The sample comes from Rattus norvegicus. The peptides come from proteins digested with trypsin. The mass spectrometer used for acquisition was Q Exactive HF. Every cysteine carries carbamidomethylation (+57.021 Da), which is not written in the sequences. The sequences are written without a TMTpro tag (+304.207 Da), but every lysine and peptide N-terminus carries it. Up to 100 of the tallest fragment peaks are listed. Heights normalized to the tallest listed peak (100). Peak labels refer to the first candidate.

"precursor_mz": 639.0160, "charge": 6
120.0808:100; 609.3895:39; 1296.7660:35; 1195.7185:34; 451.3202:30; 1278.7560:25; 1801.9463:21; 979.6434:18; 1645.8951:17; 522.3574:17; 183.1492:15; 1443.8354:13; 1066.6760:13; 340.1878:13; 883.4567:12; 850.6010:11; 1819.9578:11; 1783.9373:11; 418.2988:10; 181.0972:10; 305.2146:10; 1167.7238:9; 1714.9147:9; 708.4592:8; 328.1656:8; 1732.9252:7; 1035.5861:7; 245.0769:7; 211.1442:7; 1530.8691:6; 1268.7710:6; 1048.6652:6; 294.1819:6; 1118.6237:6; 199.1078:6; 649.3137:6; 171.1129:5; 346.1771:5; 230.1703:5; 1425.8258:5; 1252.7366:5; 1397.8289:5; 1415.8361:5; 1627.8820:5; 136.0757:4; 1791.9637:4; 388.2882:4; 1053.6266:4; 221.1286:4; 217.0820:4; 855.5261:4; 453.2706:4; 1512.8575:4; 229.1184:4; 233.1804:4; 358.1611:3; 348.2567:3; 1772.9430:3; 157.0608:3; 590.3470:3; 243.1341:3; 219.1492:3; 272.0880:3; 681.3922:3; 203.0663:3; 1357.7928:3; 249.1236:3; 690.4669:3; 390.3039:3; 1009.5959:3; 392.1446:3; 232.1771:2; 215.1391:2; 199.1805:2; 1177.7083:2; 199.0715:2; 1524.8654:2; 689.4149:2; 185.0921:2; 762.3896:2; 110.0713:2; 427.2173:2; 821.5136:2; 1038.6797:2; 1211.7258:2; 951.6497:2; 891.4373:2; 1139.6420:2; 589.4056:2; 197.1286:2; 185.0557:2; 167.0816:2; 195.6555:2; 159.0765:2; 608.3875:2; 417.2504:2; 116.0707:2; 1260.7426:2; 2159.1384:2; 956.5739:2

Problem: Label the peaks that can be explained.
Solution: 120.08 -> imm. F; 609.39 -> y3; 1296.77 -> b6; 1195.72 -> b5; 451.32 -> y1; 1278.76 -> b6-H2O; 1801.95 -> b11-H2O; 979.64 -> b3; 1645.90 -> b9; 522.36 -> y2; 183.15 -> int. PI-CO; 1443.84 -> b7; 1066.68 -> b4; 340.19 -> int. PIE; 850.60 -> b2; 1819.96 -> b11; 418.30 -> b1; 181.10 -> int. PT-H2O; 305.21 -> cleaved tag; 1167.72 -> a5; 1714.91 -> b10-H2O; 708.46 -> y4; 328.17 -> int. FPT-H2O; 1732.93 -> b10; 245.08 -> int. DE; 211.14 -> int. PI; 1530.87 -> b8; 1268.77 -> a6; 1048.67 -> b4-H2O; 199.11 -> int. PT; 171.11 -> int. PT-CO; 346.18 -> int. FPT; 1425.83 -> b7-H2O; 1415.84 -> a7; 1627.88 -> b9-H2O; 1791.96 -> a11; 1053.63 -> y7; 221.13 -> int. TF-CO; 217.08 -> int. ES; 855.53 -> y5; 453.27 -> int. PIEI; 1512.86 -> b8-H2O; 229.12 -> int. ID; 358.16 -> int. IDE; 243.13 -> int. IE; 203.07 -> int. SD; 249.12 -> int. TF; 390.30 -> a1; 392.14 -> int. DEF; 215.14 -> int. IE-CO; 1177.71 -> b5-H2O; 199.07 -> int. ES-H2O; 185.09 -> int. SP; 427.22 -> int. SPIE; 1038.68 -> a4; 951.65 -> a3; 185.06 -> int. SD-H2O; 167.08 -> int. SP-H2O; 159.08 -> int. SA; 2159.14 -> b14; 956.57 -> y6

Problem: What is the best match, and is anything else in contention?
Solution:
1. IKESETFSDSSPIEIIDEFPTFVSAK, secure, 99%

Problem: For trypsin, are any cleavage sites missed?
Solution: 1 missed: after K2.

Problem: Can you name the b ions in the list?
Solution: b1, b2, b3, b4, b5, b6, b7, b8, b9, b10, b11 and b14.